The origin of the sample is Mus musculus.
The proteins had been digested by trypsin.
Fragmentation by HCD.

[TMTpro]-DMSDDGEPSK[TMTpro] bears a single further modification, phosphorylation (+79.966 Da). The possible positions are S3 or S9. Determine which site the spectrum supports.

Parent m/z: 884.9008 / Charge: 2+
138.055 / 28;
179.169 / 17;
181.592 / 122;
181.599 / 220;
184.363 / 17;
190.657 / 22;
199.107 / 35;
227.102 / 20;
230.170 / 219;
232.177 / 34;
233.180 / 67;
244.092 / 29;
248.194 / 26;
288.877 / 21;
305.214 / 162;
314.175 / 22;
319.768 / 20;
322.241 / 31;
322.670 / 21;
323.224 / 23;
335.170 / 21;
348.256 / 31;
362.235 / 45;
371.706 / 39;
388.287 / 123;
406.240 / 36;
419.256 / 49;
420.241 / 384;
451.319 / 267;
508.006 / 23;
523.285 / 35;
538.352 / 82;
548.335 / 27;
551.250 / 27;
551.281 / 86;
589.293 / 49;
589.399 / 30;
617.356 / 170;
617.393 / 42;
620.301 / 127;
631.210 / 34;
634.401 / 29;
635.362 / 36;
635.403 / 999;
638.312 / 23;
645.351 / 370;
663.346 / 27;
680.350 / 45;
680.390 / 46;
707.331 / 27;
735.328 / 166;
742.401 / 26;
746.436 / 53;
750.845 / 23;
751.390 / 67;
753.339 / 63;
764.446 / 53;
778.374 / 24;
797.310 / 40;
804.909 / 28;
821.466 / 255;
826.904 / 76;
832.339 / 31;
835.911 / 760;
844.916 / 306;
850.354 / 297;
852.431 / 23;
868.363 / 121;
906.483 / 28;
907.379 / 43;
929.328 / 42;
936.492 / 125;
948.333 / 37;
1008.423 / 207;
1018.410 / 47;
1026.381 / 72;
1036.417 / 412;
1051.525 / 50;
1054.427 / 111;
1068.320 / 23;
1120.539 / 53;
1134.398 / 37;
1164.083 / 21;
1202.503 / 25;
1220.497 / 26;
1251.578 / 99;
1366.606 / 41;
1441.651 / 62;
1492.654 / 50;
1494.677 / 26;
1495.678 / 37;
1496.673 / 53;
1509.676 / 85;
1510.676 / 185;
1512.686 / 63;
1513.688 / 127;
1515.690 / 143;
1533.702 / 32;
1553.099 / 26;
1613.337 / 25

A fit to y3+ at 635.403, y5+ at 821.466 and y6+ at 936.492 is obtained with S3 and not with S9. The site turns out to be S3: [TMTpro]-DMS[Phospho]DDGEPSK[TMTpro].

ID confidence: very strong, 99%
Annotation:
199.107 internal-EP-CO
227.102 internal-EP
305.214 tag ion
420.241 b1+
451.319 y1+
523.285 a2+
538.352 y2+
551.281 b2+
617.393 y3-H2O+
620.301 b3-H3PO4+
635.403 y3+
735.328 b4-H3PO4+
746.436 y4-H2O+
764.446 y4+
821.466 y5+
835.911 parent-H3PO4++
850.354 b5-H3PO4+
907.379 b6-H3PO4+
936.492 y6+
948.333 b5+
1036.417 b7-H3PO4+
1051.525 y7+
1120.539 y8-H3PO4+
1134.398 b7+
1220.497 b9-H3PO4+
1251.578 y9-H3PO4+